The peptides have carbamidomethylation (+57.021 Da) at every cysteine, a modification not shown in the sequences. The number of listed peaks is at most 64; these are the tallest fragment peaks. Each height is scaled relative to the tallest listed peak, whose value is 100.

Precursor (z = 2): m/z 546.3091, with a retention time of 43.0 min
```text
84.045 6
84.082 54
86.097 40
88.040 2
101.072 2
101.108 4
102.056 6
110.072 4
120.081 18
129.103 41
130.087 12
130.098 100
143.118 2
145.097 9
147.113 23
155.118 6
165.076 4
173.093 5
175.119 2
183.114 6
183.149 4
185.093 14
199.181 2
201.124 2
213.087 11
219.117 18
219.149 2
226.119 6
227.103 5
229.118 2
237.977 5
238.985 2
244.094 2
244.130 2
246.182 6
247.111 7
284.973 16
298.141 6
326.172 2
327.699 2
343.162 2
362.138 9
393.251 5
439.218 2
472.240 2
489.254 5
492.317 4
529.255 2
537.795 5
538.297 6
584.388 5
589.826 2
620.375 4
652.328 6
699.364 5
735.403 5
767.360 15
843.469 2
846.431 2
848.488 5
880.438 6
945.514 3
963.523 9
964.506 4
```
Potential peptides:
1. KDIDQVFVK (confident)
Mods: none | Molecular formula: C50H82N12O15 | Monoisotopic mass: 1090.6023 Da | Precursor error: +1.3 ppm | Bond coverage: 8 of 8 | Taxon: Homo sapiens | Observed mass: 1090.604 Da | Order not shown by the fragments: none
Peak identities:
```text
84.045 6 "Q-NH3 immonium"
84.082 54 "K-NH3 immonium"
86.097 40 "L/I immonium"
88.040 2 "D immonium"
101.072 2 "Q immonium"
101.108 4 "a1"
102.056 6 "unknown"
110.072 4 "unknown"
120.081 18 "F immonium"
129.103 41 "y1-H2O"
130.087 12 "y1-NH3"
130.098 100 "unknown"
143.118 2 "unknown"
145.097 9 "unknown"
147.113 23 "y1"
155.118 6 "unknown"
165.076 4 "unknown"
173.093 5 "unknown"
175.119 2 "unknown"
183.114 6 "unknown"
183.149 4 "unknown"
185.093 14 "unknown"
199.181 2 "unknown"
201.124 2 "unknown"
213.087 11 "unknown"
219.117 18 "unknown"
219.149 2 "unknown"
226.119 6 "b2-H2O"
227.103 5 "b2-NH3"
229.118 2 "unknown"
237.977 5 "unknown"
238.985 2 "unknown"
244.094 2 "unknown"
244.130 2 "b2"
246.182 6 "y2"
247.111 7 "unknown"
284.973 16 "unknown"
298.141 6 "unknown"
326.172 2 "unknown"
327.699 2 "unknown"
343.162 2 "DQV internal"
362.138 9 "unknown"
393.251 5 "y3"
439.218 2 "unknown"
472.240 2 "b4"
489.254 5 "unknown"
492.317 4 "y4"
529.255 2 "unknown"
537.795 5 "precursor-NH3(2+)"
538.297 6 "precursor-NH3(2+) 13C"
584.388 5 "unknown"
589.826 2 "unknown"
620.375 4 "y5"
652.328 6 "unknown"
699.364 5 "b6"
735.403 5 "y6"
767.360 15 "unknown"
843.469 2 "unknown"
846.431 2 "b7"
848.488 5 "y7"
880.438 6 "unknown"
945.514 3 "b8"
963.523 9 "y8"
964.506 4 "unknown"
```

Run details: The sample was sourced from Homo sapiens. Sample details: treatment: SP1 motif DNA; method: label-free; reduction/alkylation: TCEP and MMTS. Enzyme: trypsin. The method of fragmentation was HCD.